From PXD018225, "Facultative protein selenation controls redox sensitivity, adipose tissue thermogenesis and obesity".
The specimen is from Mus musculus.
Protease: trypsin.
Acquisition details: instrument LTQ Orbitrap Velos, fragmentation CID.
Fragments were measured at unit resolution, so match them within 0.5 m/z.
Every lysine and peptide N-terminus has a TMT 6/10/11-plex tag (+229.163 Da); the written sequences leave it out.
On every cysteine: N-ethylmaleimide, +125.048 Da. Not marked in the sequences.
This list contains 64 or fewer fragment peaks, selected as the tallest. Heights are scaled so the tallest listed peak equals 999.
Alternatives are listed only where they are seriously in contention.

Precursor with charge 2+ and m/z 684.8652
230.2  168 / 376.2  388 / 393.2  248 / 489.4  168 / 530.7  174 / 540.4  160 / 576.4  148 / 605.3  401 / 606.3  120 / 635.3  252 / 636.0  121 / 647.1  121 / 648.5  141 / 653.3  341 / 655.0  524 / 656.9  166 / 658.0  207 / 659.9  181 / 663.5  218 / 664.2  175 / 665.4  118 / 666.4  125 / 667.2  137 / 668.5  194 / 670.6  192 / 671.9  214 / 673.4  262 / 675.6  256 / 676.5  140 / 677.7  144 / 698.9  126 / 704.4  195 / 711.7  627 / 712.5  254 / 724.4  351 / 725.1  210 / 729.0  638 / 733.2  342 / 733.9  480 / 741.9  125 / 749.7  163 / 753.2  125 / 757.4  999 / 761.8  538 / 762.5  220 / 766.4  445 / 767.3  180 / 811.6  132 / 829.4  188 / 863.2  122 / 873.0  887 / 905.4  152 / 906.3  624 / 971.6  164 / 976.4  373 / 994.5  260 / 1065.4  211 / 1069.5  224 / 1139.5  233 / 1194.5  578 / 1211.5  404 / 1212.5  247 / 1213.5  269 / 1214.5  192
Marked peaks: y6 at 829.4 | y7 at 976.4 | b1 at 393.2 | b3 at 653.3 | b4 at 766.4 | b5 at 994.5 | b6 at 1065.4 | b7 at 1194.5 | b3-H2O at 635.3 | b4 13C at 767.3
Best match: YFLLCAER (secure)
Monoisotopic mass: 1367.7110 Da
Mass error: +3.5 ppm
Cleavages seen: 7 of 7